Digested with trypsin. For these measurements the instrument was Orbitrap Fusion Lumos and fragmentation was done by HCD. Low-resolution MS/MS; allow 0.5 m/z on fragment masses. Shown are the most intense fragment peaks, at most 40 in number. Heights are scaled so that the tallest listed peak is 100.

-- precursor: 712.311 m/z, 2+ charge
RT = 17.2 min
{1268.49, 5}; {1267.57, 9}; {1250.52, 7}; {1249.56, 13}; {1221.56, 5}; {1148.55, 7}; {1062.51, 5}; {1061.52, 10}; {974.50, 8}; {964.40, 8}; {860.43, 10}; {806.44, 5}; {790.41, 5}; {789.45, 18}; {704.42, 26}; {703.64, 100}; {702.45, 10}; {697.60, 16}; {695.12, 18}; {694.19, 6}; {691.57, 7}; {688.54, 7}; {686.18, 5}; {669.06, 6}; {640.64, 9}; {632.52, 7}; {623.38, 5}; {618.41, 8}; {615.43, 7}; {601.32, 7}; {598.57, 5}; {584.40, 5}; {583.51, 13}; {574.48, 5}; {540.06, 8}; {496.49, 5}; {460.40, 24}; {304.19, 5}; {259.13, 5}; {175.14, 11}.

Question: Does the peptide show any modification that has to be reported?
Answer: Modifications to report: none.

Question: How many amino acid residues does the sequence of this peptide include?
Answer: A total of 14 residues.

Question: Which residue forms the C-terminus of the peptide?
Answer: It is arginine (R).

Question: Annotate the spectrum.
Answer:
y(1) +R 175.14
y(2) +E 304.19
y(3) +R 460.40
y(5) +GD 632.52
y(7) +SS 806.44
y(9)²⁺ +NA 496.49
y(10)²⁺ +S 540.06
y(11)²⁺ +S 583.51
y(12)²⁺ +N 640.64
y(13)²⁺ +G 669.06
b(3) +SGN 259.13
b(7) 618.41
b(11) 964.40
b(13) +RE 1249.56
y(5)-NH3 615.43
y(6)-NH3 702.45
y(7)-NH3 789.45
y(8)-NH3 860.43
y(9)-NH3 974.50
y(10)-NH3 1061.52
y(11)-NH3 1148.55
y(11)-H2O²⁺ 574.48
b(7)-NH3 601.32
a(13) 1221.56
precursor-H2O²⁺ 703.64
y(7)-NH3 iso1 790.41
y(10)-NH3 iso1 1062.51
b(13) iso1 1250.52

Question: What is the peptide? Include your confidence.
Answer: SGNSSNASSGDRER
Match probability: 99%
Close rivals: none close

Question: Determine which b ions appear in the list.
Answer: b3, b7, b11 and b13.